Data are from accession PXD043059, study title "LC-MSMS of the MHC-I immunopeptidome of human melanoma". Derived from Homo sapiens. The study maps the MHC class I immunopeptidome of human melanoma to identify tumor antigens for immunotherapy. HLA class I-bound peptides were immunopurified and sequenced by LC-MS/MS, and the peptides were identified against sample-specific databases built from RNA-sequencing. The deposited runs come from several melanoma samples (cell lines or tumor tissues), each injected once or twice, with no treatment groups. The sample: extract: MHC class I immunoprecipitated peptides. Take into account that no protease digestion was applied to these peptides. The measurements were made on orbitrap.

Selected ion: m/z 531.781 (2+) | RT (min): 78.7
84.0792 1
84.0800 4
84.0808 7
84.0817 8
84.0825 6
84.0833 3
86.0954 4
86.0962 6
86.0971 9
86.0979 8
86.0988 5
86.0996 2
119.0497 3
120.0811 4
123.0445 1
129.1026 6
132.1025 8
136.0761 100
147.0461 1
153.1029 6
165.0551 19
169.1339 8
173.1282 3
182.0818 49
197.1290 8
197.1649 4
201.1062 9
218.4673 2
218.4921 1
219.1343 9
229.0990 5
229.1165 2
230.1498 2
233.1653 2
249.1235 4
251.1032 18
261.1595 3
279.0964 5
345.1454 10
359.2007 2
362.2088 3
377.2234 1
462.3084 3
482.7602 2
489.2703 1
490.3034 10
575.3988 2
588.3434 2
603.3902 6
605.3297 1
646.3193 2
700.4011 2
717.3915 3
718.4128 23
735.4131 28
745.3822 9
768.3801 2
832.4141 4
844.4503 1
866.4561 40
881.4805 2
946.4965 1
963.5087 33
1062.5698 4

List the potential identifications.
KTFIIDYY
Match confidence: near certain, 99%

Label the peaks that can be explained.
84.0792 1 unknown
84.0800 4 unknown
84.0808 7 K-NH3 immonium
84.0817 8 unknown
84.0825 6 unknown
84.0833 3 unknown
86.0954 4 unknown
86.0962 6 L/I immonium
86.0971 9 unknown
86.0979 8 unknown
86.0988 5 unknown
86.0996 2 unknown
119.0497 3 unknown
120.0811 4 F immonium
123.0445 1 unknown
129.1026 6 unknown
132.1025 8 unknown
136.0761 100 Y immonium
147.0461 1 unknown
153.1029 6 unknown
165.0551 19 unknown
169.1339 8 unknown
173.1282 3 unknown
182.0818 49 y1
197.1290 8 unknown
197.1649 4 unknown
201.1062 9 unknown
218.4673 2 unknown
218.4921 1 unknown
219.1343 9 unknown
229.0990 5 unknown
229.1165 2 unknown
230.1498 2 b2
233.1653 2 unknown
249.1235 4 unknown
251.1032 18 unknown
261.1595 3 unknown
279.0964 5 unknown
345.1454 10 y2
359.2007 2 unknown
362.2088 3 int(TFI)
377.2234 1 b3
462.3084 3 a4
482.7602 2 unknown
489.2703 1 int(FIID)
490.3034 10 b4
575.3988 2 unknown
588.3434 2 unknown
603.3902 6 b5
605.3297 1 unknown
646.3193 2 unknown
700.4011 2 b6-H2O
717.3915 3 unknown
718.4128 23 b6
735.4131 28 unknown
745.3822 9 unknown
768.3801 2 unknown
832.4141 4 unknown
844.4503 1 unknown
866.4561 40 unknown
881.4805 2 b7
946.4965 1 unknown
963.5087 33 unknown
1062.5698 4 unknown